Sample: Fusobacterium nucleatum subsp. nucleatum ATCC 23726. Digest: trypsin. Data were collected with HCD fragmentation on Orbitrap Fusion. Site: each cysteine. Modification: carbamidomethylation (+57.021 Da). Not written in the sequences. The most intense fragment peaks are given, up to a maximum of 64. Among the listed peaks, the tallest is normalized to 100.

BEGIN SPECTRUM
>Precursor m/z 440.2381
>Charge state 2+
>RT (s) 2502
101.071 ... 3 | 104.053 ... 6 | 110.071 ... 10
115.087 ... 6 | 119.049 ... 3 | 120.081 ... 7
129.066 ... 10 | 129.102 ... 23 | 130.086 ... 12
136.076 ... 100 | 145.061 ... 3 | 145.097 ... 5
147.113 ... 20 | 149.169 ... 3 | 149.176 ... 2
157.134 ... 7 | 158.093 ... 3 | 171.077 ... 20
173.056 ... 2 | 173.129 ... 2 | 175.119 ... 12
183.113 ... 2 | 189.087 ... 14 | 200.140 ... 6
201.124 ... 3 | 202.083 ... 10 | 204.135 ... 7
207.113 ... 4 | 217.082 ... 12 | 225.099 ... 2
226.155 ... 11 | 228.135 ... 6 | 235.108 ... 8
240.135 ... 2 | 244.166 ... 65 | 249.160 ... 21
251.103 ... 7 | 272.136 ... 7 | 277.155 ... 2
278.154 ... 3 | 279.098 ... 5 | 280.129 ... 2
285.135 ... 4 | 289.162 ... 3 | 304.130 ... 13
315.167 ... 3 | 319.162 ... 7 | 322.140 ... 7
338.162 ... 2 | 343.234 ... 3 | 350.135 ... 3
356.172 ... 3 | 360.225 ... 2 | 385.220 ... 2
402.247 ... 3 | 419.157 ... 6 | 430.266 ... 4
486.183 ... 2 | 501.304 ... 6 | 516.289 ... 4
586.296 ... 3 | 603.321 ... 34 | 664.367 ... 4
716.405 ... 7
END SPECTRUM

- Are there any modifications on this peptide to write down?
  None to report.

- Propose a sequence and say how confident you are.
  YLSNINR (confidence 0.99)

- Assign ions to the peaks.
  y1 175.119, y2 289.162, y3 402.247, y4 516.289, y5 603.321, y6 716.405, b2 277.155, y1-17 158.093, y2-17 272.136, y3-17 385.220, y5-17 586.296, a2 249.160, internal LSN 315.167, imm(Y) 136.076
Looks chimeric with: TDYASVPK, 2+, precursor 440.72. Ions: y1 147.113, b2 217.082, y2 244.166, y3 343.234, y4 430.266, y5 501.304, y6 664.367